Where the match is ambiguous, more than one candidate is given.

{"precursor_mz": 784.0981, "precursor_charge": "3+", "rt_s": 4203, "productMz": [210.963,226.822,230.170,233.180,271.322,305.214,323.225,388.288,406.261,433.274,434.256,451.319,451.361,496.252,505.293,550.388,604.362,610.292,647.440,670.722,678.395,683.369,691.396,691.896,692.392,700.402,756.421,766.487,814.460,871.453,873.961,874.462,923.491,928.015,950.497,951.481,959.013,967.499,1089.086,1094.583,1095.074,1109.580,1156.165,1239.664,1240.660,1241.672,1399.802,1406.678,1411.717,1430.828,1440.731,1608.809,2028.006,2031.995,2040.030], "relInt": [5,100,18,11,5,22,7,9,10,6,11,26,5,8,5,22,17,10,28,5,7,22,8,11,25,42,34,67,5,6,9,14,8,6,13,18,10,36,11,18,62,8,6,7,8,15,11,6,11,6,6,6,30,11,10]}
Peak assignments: 496.252 (y4) | 610.292 (y5 +N) | 967.499 (y8 +PFL) | 1399.802 (y9 +K[TMTpro]) | 700.402 (y9^2+) | 873.961 (y12^2+ +TMD) | 923.491 (y13^2+ +V) | 959.013 (y14^2+ +A) | 434.256 (b1 +[TMTpro]-Q[Deamidated]) | 505.293 (b2 +A) | 604.362 (b3 +V) | 951.481 (b6 +TMD) | 692.392 (b7^2+ +K[TMTpro]) | 814.460 (b9^2+ +PF) | 928.015 (b11^2+ +LN) | 691.396 (y9-18^2+) | 691.896 (y9-17^2+) | 950.497 (y14-17^2+) | 406.261 (a1) | 305.214 (tag ion) | 874.462 (y12^2+ 13C)
Top candidate: [TMTpro]-Q[Deamidated]AVTMDK[TMTpro]PFLNAYSR
Conf.: 99%
Monoisotopic mass: 2349.2648 Da | Precursor mass error: +3.3 ppm | Explained intensity: 33% | Cleavages seen: 8 of 14 | Neutral mass: 2349.272 Da | Order taken from the database: T4-D6, P8-F9, A12-R15

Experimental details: The digesting enzyme was trypsin. The mass spectrometer used for acquisition was Orbitrap Fusion Lumos.